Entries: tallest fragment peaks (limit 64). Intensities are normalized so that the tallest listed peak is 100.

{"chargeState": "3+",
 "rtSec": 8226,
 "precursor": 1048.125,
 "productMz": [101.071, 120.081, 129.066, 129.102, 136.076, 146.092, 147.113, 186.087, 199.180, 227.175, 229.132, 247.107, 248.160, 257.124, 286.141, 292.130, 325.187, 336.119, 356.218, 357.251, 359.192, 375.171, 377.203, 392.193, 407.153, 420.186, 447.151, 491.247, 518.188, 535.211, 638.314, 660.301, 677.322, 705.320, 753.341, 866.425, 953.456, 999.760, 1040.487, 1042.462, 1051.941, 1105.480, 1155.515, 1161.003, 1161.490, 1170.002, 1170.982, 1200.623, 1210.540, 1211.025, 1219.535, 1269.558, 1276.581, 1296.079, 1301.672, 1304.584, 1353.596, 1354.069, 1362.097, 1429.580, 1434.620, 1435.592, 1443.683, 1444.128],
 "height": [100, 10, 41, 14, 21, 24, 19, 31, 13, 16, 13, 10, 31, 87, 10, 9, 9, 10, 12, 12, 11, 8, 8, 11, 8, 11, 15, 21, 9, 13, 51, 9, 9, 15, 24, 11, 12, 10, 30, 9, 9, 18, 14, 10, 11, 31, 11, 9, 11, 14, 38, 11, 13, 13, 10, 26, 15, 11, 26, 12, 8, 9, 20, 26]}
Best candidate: AGQYDGLVELATIC[+57.0215]ALC[+57.0215]NDSSLDFNETK with a calcium ion in place of two protons (+37.947 Da); the site is not settled (0.90)
Interpreted peaks:
mz,ion
147.113,y1
248.160,y2
377.203,y3
491.247,y4
638.314,y5
753.341,y6
866.425,y7
953.456,y8
1040.487,y9
1269.558,y11
1429.580,y12
1170.002,y20^2
1219.535,y21^2
1304.584,y23^2
1362.097,y24^2
129.066,b2
257.124,b3
420.186,b4
535.211,b5
705.320,b7
129.102,y1-H2O
359.192,y3-H2O
1161.490,y20-NH3^2
1211.025,y21-NH3^2
1296.079,y23-NH3^2
1434.620,y25-H2O^2
518.188,b5-NH3
101.071,a2
229.132,a3
392.193,a4
677.322,a7
186.087,int GQ
286.141,int DGL
292.130,int QY
336.119,int YDG
375.171,int TIC[+57.0215]
407.153,int QYD
120.081,Imm-F
136.076,Imm-Y

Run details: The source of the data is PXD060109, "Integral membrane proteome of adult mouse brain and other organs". Organism(s): Mus musculus. Recorded for this sample: genotype: wild type; material: skeletal muscle; extract: integral membrane fraction (carbonate-extracted); time: adult. Protease: trypsin.